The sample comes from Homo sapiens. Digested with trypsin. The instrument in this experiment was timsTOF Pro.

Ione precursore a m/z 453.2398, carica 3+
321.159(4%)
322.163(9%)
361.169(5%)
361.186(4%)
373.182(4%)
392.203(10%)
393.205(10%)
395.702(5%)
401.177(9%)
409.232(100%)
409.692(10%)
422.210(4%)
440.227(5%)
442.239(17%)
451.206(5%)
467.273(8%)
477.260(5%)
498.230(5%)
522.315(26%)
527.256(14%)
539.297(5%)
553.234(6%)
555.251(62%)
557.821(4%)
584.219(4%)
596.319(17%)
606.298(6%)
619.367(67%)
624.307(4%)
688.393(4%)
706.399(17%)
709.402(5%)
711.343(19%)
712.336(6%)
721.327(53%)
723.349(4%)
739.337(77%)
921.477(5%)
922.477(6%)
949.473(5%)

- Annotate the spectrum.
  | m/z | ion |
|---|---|
| 409.232 | y3 +PHR |
| 522.315 | y4 +L |
| 619.367 | y5 +P |
| 706.399 | y6 +S |
| 401.177 | b3 +DER |
| 498.230 | b4 +P |
| 555.251 | b5 +G |
| 739.337 | b7 +PS |
| 949.473 | b9 +PL |
| 392.203 | y3-NH3 |
| 688.393 | y6-H2O |
| 721.327 | b7-H2O |
| 361.169 | b7-H2O++ |
| 409.692 | b8-H2O++ |
| 373.182 | a3 |
| 527.256 | a5 |
| 711.343 | a7 |
| 921.477 | a9 |
| 440.227 | int(ERPG) |

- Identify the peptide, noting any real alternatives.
  DERPGPSPLPHR 99%

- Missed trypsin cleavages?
  Missed cleavages: none.